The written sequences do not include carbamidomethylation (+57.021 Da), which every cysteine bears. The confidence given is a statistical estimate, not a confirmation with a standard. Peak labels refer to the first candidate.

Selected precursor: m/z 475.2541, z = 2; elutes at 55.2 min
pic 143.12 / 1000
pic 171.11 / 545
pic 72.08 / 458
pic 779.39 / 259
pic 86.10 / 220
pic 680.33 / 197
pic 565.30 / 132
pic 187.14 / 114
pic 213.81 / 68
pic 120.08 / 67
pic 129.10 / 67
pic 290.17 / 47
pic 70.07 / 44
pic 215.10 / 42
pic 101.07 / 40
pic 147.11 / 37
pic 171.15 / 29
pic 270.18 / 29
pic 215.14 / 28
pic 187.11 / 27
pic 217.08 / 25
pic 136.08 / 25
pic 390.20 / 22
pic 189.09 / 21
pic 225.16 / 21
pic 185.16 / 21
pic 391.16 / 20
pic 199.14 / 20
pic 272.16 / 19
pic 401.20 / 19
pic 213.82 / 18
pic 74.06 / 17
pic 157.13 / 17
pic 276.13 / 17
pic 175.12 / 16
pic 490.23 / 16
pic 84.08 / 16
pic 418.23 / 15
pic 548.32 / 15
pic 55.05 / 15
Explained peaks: {"y1": 147.11, "y2": 290.17, "y3": 418.23, "y4": 565.30, "y5": 680.33, "y6": 779.39, "y6^2+": 390.20, "b2": 171.11, "b3": 270.18, "y1-18": 129.10, "y2-18": 272.16, "y3-17": 401.20, "a2": 143.12, "internal VV-28": 171.15, "internal VD-28": 187.11, "internal VV": 199.14, "internal VD": 215.10, "internal FQ": 276.13, "internal DFQ": 391.16, "internal VDFQ": 490.23, "imm. V": 72.08, "imm. K-17": 84.08, "imm. Q": 101.07, "imm. F": 120.08}
Assignment: AVVDFQE[+14.0157]K - 0.90
Modified residues: methylation on E7
Monoisotopic mass: 948.4916 Da
Error: +2.1 ppm
Share of listed intensity explained: 82%
From protein: 5-methyltetrahydropteroyltriglutamate--homocysteine S-methyltransferase (CNAG_01890, J9VXF1)
Order not shown by the fragments: A1-V2

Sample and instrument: The sample was obtained from Cryptococcus neoformans VNI. Recorded for this sample: strain: clinical isolate 2807 (VNI); material: cytoplasmic protein extract of yeast cells; medium: minimal medium. Protein digestion was performed with trypsin. Source instrument: Q Exactive HF.